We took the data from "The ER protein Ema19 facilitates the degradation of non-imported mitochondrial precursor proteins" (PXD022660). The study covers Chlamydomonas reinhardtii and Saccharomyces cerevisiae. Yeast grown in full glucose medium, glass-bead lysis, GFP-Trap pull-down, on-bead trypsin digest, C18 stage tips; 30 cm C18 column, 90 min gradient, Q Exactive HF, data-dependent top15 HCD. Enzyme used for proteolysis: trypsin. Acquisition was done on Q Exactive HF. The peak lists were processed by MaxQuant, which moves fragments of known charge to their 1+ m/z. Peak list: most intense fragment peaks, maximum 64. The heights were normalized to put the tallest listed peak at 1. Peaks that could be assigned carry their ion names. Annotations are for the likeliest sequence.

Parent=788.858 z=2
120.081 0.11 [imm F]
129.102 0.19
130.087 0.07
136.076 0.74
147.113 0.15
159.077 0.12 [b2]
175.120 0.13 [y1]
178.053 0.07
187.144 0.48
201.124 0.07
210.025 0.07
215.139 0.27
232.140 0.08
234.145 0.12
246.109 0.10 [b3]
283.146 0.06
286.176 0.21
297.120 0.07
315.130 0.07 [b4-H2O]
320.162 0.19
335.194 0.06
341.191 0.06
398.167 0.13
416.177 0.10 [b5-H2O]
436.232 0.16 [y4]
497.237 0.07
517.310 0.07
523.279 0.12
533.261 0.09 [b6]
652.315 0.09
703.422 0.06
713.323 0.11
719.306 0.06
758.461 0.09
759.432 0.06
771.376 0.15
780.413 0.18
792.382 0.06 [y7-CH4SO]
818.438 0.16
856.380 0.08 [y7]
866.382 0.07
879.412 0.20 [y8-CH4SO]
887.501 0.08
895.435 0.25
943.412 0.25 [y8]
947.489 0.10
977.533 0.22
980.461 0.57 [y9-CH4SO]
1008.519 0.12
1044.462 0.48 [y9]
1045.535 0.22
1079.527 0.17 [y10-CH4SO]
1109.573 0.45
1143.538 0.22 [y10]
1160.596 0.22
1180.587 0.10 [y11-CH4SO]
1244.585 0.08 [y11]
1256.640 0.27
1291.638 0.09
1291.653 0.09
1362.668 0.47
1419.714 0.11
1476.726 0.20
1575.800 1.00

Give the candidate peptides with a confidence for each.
{"TGSSTVTSC[Carbamidomethyl]M[Oxidation]LGGFR": "99%"}

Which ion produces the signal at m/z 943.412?
What appears at m/z 943.412 is y8, namely the last 8 residues (SCMLGGFR), charge 1+.

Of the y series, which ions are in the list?
y1, y4, y7, y8, y9, y10 and y11.